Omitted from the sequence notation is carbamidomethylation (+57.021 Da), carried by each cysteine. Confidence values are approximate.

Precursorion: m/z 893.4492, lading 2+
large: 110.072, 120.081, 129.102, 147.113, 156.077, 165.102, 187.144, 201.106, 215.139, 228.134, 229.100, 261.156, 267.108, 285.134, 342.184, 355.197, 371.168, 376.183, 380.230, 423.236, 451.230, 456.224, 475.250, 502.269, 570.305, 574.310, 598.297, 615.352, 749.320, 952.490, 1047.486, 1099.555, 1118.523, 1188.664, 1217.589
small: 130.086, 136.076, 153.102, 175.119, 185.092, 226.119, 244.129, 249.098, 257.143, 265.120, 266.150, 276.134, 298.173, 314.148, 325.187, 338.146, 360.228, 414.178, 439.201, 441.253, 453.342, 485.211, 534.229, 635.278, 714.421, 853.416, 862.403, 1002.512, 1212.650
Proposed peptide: LNPMIVAGQINTYSQH - 0.99
PTMs: none
Calculated mass: 1784.8880 Da
Error: -2.3 ppm
Intensity explained: 32%
Backbone bonds with an ion: 12 of 15
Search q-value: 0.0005
Cleavage: one end was not made by the enzyme
Labelled peaks: 110.072 imm. H; 342.184 internal PMI; 228.134 b2; 156.077 y1; 267.108 y2-NH3; 1118.523 y10; 371.168 y3; 456.224 b4; 1047.486 y9; 1217.589 y11; 749.320 y6; 439.201 b4-NH3; 136.076 imm. Y; 441.253 internal PMIV; 534.229 y4; 325.187 b3; 635.278 y5; 862.403 y7

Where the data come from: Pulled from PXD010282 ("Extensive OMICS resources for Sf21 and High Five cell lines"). Species listed for the study: Spodoptera frugiperda and Trichoplusia ni. Recorded for this sample: strain: Sf21; material: cells; extract: tryptic peptides, high pH reversed-phase prefractionated; method: MaxQuant Andromeda peak list, HCD FTMS. Proteins were proteolysed with trypsin. Fragments with a clear isotope pattern were recalculated as singly charged ions.